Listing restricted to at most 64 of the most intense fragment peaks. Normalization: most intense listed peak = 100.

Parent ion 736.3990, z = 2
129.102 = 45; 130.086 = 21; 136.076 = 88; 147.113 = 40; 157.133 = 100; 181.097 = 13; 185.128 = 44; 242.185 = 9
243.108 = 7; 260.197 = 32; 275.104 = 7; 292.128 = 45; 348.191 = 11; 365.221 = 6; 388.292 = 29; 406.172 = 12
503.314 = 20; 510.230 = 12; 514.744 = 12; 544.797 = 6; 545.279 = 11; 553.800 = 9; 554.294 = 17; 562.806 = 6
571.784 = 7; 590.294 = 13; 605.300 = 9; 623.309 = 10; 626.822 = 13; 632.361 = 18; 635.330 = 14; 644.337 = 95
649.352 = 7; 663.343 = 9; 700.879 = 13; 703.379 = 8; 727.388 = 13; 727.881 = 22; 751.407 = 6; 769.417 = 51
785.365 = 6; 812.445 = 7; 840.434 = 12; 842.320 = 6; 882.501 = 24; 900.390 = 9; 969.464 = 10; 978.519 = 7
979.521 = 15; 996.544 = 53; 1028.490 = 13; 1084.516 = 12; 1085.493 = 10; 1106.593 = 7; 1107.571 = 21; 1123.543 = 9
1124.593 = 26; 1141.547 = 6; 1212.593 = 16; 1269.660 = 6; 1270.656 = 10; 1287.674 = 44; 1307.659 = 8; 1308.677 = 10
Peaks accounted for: {"147.113": "y1", "260.197": "y2", "388.292": "y3", "503.314": "y4", "632.361": "y5", "769.417": "y6", "882.501": "y7", "996.544": "y8", "1124.593": "y9", "562.806": "y9++", "1287.674": "y10", "644.337": "y10++", "700.879": "y11++", "185.128": "b2", "348.191": "b3", "590.294": "b5", "703.379": "b6", "840.434": "b7", "969.464": "b8", "1084.516": "b9", "1212.593": "b10", "663.343": "b11++", "129.102": "y1-H2O", "130.086": "y1-NH3", "242.185": "y2-H2O", "751.407": "y6-H2O", "978.519": "y8-H2O", "979.521": "y8-NH3", "1106.593": "y9-H2O", "1107.571": "y9-NH3", "553.800": "y9-H2O++", "554.294": "y9-NH3++", "1269.660": "y10-H2O", "1270.656": "y10-NH3", "635.330": "y10-H2O++", "1307.659": "b11-H2O", "1308.677": "b11-NH3", "157.133": "a2", "812.445": "a7", "727.388": "precursor-H2O++", "727.881": "precursor-NH3++", "243.108": "int. QN", "292.128": "int. YQ", "406.172": "int. YQN", "510.230": "int. HEDK", "136.076": "immonium Y"}
Candidates: {"AIYQNLHEDKLK": 0.99}
Matched intensity: 87%
Protein: Enoyl-CoA hydratase (BATR1942_02560, A0ABM5LUZ2)
Protein positions: 208-219
Protein's organism: Bacillus atrophaeus
Stretches of unproven order: none

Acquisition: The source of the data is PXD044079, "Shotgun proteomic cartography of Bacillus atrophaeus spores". The sample was sourced from Bacillus atrophaeus ATCC 9372. Recorded for this sample: strain: ATCC 9372; material: spores; extract: SDS-PAGE single band, trypsin digest. Enzyme: trypsin. Acquisition instrument: Q Exactive HF.